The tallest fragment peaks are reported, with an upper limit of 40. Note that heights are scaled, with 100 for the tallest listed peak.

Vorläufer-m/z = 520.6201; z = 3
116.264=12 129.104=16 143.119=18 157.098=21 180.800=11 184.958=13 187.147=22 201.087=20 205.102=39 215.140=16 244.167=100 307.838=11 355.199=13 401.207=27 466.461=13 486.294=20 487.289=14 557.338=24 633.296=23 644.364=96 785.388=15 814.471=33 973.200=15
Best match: TMTLADLGLSALEPK
P(correct): 90%
Elemental formula: C68H118N16O23S | Calculated monoisotopic mass: 1558.8276 Da | Precursor mass error: +6.9 ppm | Matched intensity: 75% | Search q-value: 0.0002 | Source protein: Electron transfer flavoprotein subunit beta (DEACI_0459, A0A8S0X370) | Residues: 203-217 | Taxon: Acididesulfobacillus acetoxydans | Precursor neutral mass: 1558.838 Da | Order not fixed by the main ion series: T1-D6, G8-L9, L12-E13, P14-K15
Ions assigned: {"244.167": "y2", "486.294": "y4", "557.338": "y5", "644.364": "y6", "814.471": "y8", "633.296": "b6", "129.104": "y1-H2O", "355.199": "y3-H2O", "785.388": "b8-H2O", "205.102": "a2", "187.147": "int TL-CO", "215.140": "int TL", "401.207": "int TLAD"}

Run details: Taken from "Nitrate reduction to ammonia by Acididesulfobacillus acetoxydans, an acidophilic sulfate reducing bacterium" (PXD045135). Material from Acididesulfobacillus acetoxydans was analysed. Conditions of this sample: strain: DSM 29876; material: cells; medium: anoxic basal medium with glycerol and yeast extract; time: mid-exponential phase; treatment: nitrate as electron acceptor (20 mM nitrate). The peptides result from digestion with trypsin. Mass spectrometer Orbitrap Exploris 480, fragmentation HCD.